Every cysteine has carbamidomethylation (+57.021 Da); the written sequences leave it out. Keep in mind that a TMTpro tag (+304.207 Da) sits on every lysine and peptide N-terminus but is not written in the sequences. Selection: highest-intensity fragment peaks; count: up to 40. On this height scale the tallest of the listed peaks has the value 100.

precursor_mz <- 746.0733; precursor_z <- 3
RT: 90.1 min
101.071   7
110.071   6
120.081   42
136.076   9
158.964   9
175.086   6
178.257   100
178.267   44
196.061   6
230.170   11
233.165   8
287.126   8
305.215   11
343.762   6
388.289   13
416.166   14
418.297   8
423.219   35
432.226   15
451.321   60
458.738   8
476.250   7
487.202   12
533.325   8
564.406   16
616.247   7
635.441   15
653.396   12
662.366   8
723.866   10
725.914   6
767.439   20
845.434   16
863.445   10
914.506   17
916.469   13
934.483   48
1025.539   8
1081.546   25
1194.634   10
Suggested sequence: LDENSAFLQFNW(ox)K, probability 0.90
Modifications: oxidation on W12
Calculated monoisotopic mass: 2235.1821 Da
Error: +7.1 ppm
Cleavages seen: 11 of 12
Neutral mass: 2235.198 Da
Stretches of unproven order: N4-S5
Interpreted peaks:
mz,ion
451.321,y1
653.396,y2
767.439,y3
914.506,y4
418.297,b1
533.325,b2
662.366,b3
863.445,b5
934.483,b6
1081.546,b7
1194.634,b8
1025.539,y5-NH3
845.434,b5-H2O
916.469,b6-H2O
101.071,imm Q
120.081,imm F
305.215,whole tag

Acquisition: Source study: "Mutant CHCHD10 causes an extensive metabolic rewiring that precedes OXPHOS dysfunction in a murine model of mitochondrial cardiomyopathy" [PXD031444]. Biological source: Mus musculus. Conditions of this sample: material: heart. Proteolysis: trypsin. MS2 spectra: HCD, acquired on Orbitrap Fusion Lumos.